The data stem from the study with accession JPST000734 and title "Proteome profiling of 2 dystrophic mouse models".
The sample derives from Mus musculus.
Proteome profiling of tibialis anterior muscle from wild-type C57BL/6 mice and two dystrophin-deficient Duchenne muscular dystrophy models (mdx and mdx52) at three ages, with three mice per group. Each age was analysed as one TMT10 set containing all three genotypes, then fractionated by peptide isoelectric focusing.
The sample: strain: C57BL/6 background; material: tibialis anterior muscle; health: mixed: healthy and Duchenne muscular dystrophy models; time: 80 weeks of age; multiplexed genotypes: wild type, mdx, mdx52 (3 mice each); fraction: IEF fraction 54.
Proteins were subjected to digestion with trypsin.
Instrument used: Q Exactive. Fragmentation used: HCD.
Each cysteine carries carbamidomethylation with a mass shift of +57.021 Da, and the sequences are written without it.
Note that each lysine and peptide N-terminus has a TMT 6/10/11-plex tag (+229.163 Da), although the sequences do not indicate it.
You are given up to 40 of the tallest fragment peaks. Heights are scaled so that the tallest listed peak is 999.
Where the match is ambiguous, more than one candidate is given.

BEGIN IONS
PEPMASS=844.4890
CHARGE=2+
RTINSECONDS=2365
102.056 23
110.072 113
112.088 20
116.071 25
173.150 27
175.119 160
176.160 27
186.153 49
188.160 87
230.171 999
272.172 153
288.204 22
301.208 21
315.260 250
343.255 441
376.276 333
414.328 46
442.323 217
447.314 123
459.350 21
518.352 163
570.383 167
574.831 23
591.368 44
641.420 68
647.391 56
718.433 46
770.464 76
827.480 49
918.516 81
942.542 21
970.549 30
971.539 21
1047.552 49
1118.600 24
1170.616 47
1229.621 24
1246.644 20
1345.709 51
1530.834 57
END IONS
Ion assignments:
- cleaved tag, 230.171
- b1, 343.255
- y1, 376.276
- a1, 315.260
- b2, 442.323
- b3, 570.383
- y3, 518.352
- y2, 447.314
- y7, 918.516
- b5, 770.464
- b4, 641.420
- y4, 647.391
- y11, 1345.709
- y8, 1047.552
- b6, 827.480
- b9, 1170.616
- a2, 414.328
- y5, 718.433
- b7, 970.549
- y9, 1118.600
- y10-NH3, 1229.621
- imm. E, 102.056
- a7, 942.542
- y10, 1246.644
Interpretation: IVQAEGE(+14.02)AEAAK
Confidence: fairly confident
PTMs: methylation on E7
Share of listed intensity explained: 80%
Bond coverage: 11 of 11
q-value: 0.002
From protein: Prohibitin-2 (Phb2, O35129)
Residues: 225-236
Species: Mus musculus